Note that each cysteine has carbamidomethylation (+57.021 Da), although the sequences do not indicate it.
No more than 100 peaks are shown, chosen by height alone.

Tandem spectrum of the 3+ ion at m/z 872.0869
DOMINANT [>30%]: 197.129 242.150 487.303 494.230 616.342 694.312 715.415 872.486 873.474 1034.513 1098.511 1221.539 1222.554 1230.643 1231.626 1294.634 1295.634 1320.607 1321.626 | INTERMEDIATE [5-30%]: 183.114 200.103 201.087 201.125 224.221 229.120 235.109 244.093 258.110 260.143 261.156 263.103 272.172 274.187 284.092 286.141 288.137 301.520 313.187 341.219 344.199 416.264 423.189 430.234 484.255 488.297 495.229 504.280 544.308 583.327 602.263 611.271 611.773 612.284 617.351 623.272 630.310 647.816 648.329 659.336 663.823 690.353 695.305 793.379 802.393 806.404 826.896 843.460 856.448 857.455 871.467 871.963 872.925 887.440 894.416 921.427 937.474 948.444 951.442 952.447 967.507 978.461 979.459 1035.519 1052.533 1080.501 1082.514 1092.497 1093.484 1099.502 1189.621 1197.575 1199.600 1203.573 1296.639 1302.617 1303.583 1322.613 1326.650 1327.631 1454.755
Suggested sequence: KAGTSVDFDGNEVPVFGTVAEAM(+15.99)EK [0.99]
Calculated mass: 2613.2268 Da; Intensity explained: 40%; Order taken from the database: K1-V6, M23-K25
Interpreted peaks: 423.189 is y3; 494.230 is y4; 623.272 is y5; 694.312 is y6; 793.379 is y7; 894.416 is y8; 951.442 is y9; 1098.511 is y10; 1197.575 is y11; 1294.634 is y12; 647.816 is y12 2+; 544.308 is b6; 659.336 is b7; 806.404 is b8; 921.427 is b9; 978.461 is b10; 1092.497 is b11; 1221.539 is b12; 611.271 is b12 2+; 1320.607 is b13; 630.310 is y6-CH4SO; 887.440 is y9-CH4SO; 1034.513 is y10-CH4SO; 1080.501 is y10-H2O; 1230.643 is y12-CH4SO; 183.114 is b2-NH3; 602.263 is b12-H2O 2+; 1303.583 is b13-NH3; 344.199 is int PVF; 495.229 is y4 iso1; 611.773 is b12 2+ iso1; 952.447 is y9 iso1; 979.459 is b10 iso1; 1035.519 is y10-CH4SO iso1; 1295.634 is y12 iso1; 1296.639 is y12 iso2

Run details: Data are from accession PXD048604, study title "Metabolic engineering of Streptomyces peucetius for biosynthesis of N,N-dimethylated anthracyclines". This sample is of Streptomyces peucetius subsp. caesius origin. Cleaved with trypsin. Spectra were recorded on Q Exactive HF using HCD fragmentation.